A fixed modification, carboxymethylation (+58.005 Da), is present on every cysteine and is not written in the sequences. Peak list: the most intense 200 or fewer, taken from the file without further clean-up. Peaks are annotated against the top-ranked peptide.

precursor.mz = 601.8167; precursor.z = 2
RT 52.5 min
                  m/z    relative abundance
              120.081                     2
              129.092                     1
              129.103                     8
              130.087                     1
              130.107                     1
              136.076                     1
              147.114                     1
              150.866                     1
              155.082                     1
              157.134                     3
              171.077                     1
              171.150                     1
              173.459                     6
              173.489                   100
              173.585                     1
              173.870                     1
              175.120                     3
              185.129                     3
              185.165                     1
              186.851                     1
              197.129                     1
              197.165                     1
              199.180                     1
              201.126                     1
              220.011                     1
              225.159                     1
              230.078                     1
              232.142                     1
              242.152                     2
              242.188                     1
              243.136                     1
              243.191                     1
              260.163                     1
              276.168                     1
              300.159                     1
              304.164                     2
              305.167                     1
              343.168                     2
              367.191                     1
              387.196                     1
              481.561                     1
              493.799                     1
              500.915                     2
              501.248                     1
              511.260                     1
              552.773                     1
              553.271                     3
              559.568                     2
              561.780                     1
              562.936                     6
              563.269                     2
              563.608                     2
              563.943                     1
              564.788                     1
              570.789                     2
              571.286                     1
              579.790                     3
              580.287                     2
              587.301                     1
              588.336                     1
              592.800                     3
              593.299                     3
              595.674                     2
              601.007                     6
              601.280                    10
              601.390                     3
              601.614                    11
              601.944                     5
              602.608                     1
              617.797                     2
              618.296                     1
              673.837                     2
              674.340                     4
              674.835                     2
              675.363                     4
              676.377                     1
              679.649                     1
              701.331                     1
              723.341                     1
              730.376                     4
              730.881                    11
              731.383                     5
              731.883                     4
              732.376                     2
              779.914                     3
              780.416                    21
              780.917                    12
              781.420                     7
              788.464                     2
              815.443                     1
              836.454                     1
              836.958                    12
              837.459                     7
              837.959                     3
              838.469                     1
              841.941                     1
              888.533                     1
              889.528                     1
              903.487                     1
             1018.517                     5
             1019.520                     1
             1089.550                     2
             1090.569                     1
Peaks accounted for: 147.114 (y1); 588.336 (y5); 675.363 (y6); 788.464 (y7); 903.487 (y8); 1018.517 (y9); 1089.550 (y10); 185.129 (b2); 300.159 (b3); 129.103 (y1-18); 130.087 (y1-17); 387.196 (y3-17); 501.248 (y9-17(2+)); 157.134 (a2); 130.107 (y1-18 13C); 1019.520 (y9 13C)
Match: LADDLSALQEK
Confidence: 90%
Chemical formula: C51H87N13O20; Precursor mass error: -0.2 ppm; Cleavages seen: 7 of 10; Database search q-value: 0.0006

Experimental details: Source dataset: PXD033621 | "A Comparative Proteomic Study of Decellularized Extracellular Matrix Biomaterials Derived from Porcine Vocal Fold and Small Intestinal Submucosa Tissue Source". Organism(s): Sus scrofa. The sample: material: vocal fold; treatment: native (not decellularized). Peptides were produced with trypsin as the protease. These spectra were measured on Orbitrap Fusion.